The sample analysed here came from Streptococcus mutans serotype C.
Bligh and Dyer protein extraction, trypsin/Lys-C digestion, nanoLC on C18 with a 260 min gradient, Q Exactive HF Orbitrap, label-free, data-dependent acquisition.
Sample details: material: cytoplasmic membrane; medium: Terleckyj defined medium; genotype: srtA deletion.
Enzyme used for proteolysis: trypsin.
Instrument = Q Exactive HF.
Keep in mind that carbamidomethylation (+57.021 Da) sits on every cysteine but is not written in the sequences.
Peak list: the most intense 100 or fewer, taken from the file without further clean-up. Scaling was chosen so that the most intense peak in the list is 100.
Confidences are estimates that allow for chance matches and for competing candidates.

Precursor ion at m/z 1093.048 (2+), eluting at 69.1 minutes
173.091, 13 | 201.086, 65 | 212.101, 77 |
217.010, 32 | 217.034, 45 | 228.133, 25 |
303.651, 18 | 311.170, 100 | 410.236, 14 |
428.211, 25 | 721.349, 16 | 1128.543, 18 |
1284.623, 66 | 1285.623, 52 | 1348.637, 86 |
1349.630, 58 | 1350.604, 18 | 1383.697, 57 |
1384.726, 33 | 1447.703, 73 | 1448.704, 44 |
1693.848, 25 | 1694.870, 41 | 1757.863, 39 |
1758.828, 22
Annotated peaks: int(PNV) = 311.170 | y11 = 1348.637 | y12 = 1447.703 | b2 = 201.086 | y11 13C = 1349.630 | y12-CH4SO = 1383.697 | y12 13C = 1448.704 | y15 = 1757.863 | b4 = 428.211 | y9 = 1128.543 | b7-NH3 = 721.349 | int(PNVV) = 410.236 | a2 = 173.091
Possible peptides:
1. AEINPNVVGYSFTM(ox)EEIKK (confidence 90%)
Modified residues: oxidation on M14
Elemental formula: C97H153N23O32S
Cleavages seen: 5 of 18
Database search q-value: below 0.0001
Residues the ladder does not order: A1-E2, I3-N4, P5-V7, G9-Y10, S11-K19